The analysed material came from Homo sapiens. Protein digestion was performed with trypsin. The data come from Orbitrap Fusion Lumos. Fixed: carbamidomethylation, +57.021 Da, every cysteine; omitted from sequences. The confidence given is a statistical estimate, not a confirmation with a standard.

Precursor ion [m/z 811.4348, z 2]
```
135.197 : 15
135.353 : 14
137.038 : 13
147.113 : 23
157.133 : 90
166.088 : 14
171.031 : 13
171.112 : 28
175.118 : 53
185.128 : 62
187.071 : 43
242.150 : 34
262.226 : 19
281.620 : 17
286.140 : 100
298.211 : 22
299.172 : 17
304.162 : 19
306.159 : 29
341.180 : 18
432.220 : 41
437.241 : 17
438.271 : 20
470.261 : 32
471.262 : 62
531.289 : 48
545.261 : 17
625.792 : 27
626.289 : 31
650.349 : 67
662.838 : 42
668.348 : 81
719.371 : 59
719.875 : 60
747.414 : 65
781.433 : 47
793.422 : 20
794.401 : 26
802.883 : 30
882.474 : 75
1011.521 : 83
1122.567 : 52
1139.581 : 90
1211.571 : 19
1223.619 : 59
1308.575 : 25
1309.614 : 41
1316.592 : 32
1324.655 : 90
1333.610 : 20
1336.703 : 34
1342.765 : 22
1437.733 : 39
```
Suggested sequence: AILGQQETLHVQER - confident
Modified residues: none | Monoisotopic mass: 1620.8584 Da | Intensity explained: 52% | Bond coverage: 11 of 13 | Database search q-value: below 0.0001 | From protein: Mitochondrial adenyl nucleotide antiporter SLC25A23 (SLC25A23, Q9BV35) | Position in protein: 269-282 | Organism: Homo sapiens | Order not fixed by the main ion series: A1-I2, G4-Q5
Peak identities: 157.133 is a2; 171.112 is internal-LG; 175.118 is y1; 185.128 is b2; 298.211 is b3; 299.172 is internal-LGQ; 304.162 is y2; 432.220 is y3; 531.289 is y4; 662.838 is y11++; 668.348 is y5; 719.371 is y12++; 719.875 is y12++ M+1; 781.433 is y6; 882.474 is y7; 1011.521 is y8; 1122.567 is y9-NH3; 1139.581 is y9; 1324.655 is y11; 1437.733 is y12